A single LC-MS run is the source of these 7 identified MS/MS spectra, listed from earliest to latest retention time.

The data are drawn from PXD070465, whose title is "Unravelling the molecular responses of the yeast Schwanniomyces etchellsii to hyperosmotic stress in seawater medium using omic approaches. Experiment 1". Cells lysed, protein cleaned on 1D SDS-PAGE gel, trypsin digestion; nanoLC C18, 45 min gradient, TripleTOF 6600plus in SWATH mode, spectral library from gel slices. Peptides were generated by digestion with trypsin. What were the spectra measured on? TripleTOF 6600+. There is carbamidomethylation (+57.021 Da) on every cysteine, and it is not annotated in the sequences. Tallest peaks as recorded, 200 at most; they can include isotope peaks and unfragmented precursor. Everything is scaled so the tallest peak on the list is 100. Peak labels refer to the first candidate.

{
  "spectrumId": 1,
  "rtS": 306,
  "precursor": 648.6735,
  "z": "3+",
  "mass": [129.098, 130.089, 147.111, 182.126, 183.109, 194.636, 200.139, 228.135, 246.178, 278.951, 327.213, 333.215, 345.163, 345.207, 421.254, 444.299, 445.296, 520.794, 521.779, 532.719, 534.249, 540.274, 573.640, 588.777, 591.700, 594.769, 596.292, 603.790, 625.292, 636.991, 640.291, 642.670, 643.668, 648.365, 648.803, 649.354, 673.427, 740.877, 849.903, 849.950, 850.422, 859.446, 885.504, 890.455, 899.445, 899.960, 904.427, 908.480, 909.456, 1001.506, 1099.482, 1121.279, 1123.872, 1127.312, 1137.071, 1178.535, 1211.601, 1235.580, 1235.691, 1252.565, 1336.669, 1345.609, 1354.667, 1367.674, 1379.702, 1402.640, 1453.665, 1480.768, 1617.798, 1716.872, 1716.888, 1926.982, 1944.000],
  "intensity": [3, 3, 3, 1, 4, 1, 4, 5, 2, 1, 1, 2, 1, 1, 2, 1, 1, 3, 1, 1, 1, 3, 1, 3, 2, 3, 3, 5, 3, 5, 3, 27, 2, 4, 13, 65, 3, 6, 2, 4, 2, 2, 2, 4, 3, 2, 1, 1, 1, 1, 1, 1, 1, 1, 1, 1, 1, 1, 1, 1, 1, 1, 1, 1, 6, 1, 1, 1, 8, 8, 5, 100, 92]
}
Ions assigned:
m/z 147.111: y1+ +K
m/z 246.178: y2+ +V
m/z 333.215: y3+ +S
m/z 520.794: y11++
m/z 1379.702: y14+ +SHD
m/z 1480.768: y15+ +T
m/z 740.877: y15++
m/z 1617.798: y16+ +H
m/z 1716.872: y17+ +V
m/z 908.480: y18++ +V
m/z 228.135: b2+ +QV
m/z 904.427: b8+
m/z 849.903: b17++
m/z 899.445: b18++ +V
m/z 130.089: y1-NH3+
m/z 849.950: y17-H2O++
m/z 850.422: y17-NH3++
m/z 899.960: y18-NH3++
m/z 1211.601: b11-NH3+
m/z 890.455: b18-H2O++
m/z 200.139: a2+
m/z 642.670: prec-H2O+++
m/z 1944.000: prec+
ID: QVVHTSHDRPAPGAASSVK (confident)
Modified residues: none
Molecular formula: C82H134N28O27
Matched intensity: 42%
Bonds covered: 9 of 18

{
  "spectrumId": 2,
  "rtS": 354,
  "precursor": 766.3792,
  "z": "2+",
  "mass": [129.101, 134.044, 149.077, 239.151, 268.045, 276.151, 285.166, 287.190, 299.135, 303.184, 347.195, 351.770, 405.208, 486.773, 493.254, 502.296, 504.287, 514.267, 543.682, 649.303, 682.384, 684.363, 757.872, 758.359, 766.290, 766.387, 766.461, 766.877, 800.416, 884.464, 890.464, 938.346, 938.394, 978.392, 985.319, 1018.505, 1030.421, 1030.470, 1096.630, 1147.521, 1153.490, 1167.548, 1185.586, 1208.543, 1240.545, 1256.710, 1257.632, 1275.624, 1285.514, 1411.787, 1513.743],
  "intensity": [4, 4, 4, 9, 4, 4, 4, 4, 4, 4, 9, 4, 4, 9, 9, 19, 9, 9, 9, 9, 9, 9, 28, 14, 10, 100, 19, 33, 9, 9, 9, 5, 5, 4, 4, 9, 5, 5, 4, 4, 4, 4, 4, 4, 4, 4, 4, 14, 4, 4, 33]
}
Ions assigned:
m/z 276.151: y2+ +EK
m/z 347.195: y3+ +A
m/z 890.464: y9+
m/z 1018.505: y10+ +Q
m/z 1147.521: y11+ +E
m/z 1275.624: y12+ +Q
m/z 514.267: b4+
m/z 1185.586: b11+
m/z 239.151: b2-H2O+
m/z 1167.548: b11-H2O+
m/z 757.872: prec-NH3++
m/z 766.387: prec++
ID: QKQEQAQAAAMAEK (fairly confident)
Modified residues: none
Molecular formula: C62H106N20O23S
Matched intensity: 40%
Bonds covered: 6 of 13

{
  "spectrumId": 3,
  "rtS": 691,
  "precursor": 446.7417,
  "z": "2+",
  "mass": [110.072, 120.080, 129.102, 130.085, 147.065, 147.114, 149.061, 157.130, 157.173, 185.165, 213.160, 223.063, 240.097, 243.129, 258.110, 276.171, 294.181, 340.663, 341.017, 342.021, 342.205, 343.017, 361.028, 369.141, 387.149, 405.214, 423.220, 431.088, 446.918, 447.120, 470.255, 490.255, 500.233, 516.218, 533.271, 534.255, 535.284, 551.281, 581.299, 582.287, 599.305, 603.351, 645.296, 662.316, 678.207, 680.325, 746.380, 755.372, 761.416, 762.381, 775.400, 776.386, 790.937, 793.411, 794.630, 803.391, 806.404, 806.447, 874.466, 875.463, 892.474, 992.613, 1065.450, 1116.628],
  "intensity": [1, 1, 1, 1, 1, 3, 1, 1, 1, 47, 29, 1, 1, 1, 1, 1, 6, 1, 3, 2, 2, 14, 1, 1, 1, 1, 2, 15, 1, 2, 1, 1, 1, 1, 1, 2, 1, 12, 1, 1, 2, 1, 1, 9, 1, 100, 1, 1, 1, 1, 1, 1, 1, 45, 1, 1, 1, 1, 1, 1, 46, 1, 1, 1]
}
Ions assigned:
m/z 147.114: y1+ +K
m/z 294.181: y2+ +F
m/z 423.220: y3+ +E
m/z 551.281: y4+ +Q
m/z 680.325: y5+ +E
m/z 340.663: y5++
m/z 793.411: y6+ +L
m/z 213.160: b2+ +VL
m/z 342.205: b3+ +E
m/z 470.255: b4+ +Q
m/z 599.305: b5+ +E
m/z 746.380: b6+ +F
m/z 129.102: y1-H2O+
m/z 130.085: y1-NH3+
m/z 276.171: y2-H2O+
m/z 405.214: y3-H2O+
m/z 533.271: y4-H2O+
m/z 534.255: y4-NH3+
m/z 662.316: y5-H2O+
m/z 775.400: y6-H2O+
m/z 776.386: y6-NH3+
m/z 581.299: b5-H2O+
m/z 582.287: b5-NH3+
m/z 185.165: a2+
m/z 892.474: prec+
m/z 240.097: internal-EQ-H2O
m/z 258.110: internal-EQ
m/z 369.141: internal-EQE-H2O
m/z 387.149: internal-EQE
m/z 500.233: internal-LEQE
m/z 120.080: imm(F)
ID: VLEQEFK (confident)
Modified residues: none
Molecular formula: C41H65N9O13
Matched intensity: 86%
Bonds covered: 6 of 6

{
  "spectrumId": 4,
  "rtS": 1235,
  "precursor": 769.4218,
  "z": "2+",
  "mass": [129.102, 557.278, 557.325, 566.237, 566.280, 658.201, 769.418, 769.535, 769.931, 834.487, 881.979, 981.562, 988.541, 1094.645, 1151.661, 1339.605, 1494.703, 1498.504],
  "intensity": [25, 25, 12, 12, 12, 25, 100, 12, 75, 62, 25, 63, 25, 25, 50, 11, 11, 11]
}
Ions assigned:
m/z 834.487: y7+
m/z 981.562: y8+ +F
m/z 1094.645: y9+ +L
m/z 1151.661: y10+ +G
m/z 769.418: prec++
ID: TGEVGLFPATYVKR (fairly confident)
Modified residues: none
Molecular formula: C71H112N18O20
Matched intensity: 52%
Bonds covered: 4 of 13

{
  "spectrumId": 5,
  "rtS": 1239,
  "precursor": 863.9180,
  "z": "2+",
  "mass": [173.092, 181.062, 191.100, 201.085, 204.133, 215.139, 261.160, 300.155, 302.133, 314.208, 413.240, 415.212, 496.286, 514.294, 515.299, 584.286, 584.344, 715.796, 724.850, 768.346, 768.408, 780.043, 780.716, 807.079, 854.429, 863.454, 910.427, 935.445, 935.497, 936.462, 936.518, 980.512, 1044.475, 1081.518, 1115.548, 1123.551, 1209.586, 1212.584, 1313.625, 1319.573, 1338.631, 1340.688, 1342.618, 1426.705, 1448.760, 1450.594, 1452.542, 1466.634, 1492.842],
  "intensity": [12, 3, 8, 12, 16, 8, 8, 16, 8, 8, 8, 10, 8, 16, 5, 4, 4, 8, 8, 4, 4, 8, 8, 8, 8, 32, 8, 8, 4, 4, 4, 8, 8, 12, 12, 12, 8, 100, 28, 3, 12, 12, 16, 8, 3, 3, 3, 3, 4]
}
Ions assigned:
m/z 204.133: y2+ +GK
m/z 980.512: y9+
m/z 1209.586: y11+ +ND
m/z 1338.631: y12+ +E
m/z 261.160: b2+ +FL
m/z 724.850: y13-H2O++
ID: FLQENDNYDTLAVGK (fairly confident)
Modified residues: none
Molecular formula: C76H115N19O27
Matched intensity: 11%
Bonds covered: 5 of 14

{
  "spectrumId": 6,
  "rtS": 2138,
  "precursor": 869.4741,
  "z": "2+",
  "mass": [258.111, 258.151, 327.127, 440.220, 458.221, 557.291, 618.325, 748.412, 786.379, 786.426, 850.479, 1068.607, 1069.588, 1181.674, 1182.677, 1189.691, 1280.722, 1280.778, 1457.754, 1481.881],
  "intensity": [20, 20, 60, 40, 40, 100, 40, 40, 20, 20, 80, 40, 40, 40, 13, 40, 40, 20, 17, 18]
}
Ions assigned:
m/z 850.479: y8+
m/z 1181.674: y11+ +IFA
m/z 1280.722: y12+ +V
m/z 258.111: b2+ +(ac)-SQ
m/z 458.221: b4+ +SL
m/z 557.291: b5+ +V
m/z 327.127: b3-H2O+
m/z 440.220: b4-H2O+
m/z 1182.677: y11+ 13C
ID: (ac)-SQSLVIFAPSGSVLYK (fairly confident)
Modified residues: acetylation on the N-terminus
Molecular formula: C81H128N18O24
Matched intensity: 58%
Bonds covered: 4 of 15

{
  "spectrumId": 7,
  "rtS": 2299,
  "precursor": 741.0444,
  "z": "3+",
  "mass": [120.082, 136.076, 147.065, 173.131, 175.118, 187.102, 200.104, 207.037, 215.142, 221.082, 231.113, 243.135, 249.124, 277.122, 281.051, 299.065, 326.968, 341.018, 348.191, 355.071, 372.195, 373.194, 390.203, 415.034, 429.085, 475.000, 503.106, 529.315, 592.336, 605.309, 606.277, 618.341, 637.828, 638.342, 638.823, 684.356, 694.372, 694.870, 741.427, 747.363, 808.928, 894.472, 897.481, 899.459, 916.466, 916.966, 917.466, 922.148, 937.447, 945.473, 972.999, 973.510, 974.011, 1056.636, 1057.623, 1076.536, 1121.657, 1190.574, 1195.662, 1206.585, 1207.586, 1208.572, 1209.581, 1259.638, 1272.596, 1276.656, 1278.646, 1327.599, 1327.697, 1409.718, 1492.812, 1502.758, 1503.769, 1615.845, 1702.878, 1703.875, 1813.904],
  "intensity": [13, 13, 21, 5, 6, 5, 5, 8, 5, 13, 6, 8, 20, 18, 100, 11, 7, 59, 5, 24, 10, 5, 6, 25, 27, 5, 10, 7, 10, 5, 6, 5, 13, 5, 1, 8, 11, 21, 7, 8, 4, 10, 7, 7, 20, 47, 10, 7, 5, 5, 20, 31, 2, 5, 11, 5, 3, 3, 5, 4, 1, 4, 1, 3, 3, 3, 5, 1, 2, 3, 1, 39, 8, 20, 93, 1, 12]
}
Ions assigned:
m/z 175.118: y1+ +R
m/z 592.336: y4+ +NFR
m/z 637.828: y10++
m/z 694.372: y11++ +L
m/z 1502.758: y12+ +D
m/z 1615.845: y13+ +L
m/z 1702.878: y14+ +S
m/z 916.466: y15++ +E
m/z 972.999: y16++ +L
m/z 277.122: b2+ +EF
m/z 390.203: b3+ +L
m/z 606.277: b5+ +ES
m/z 1813.904: y15-H2O+
m/z 372.195: b3-H2O+
m/z 249.124: a2+
m/z 120.082: imm(F)
m/z 1503.769: y12+ 13C
m/z 1703.875: y14+ 13C
ID: EFLESLDLPELVEDNFRR (confident)
Modified residues: none
Molecular formula: C99H153N25O33
Matched intensity: 34%
Bonds covered: 9 of 17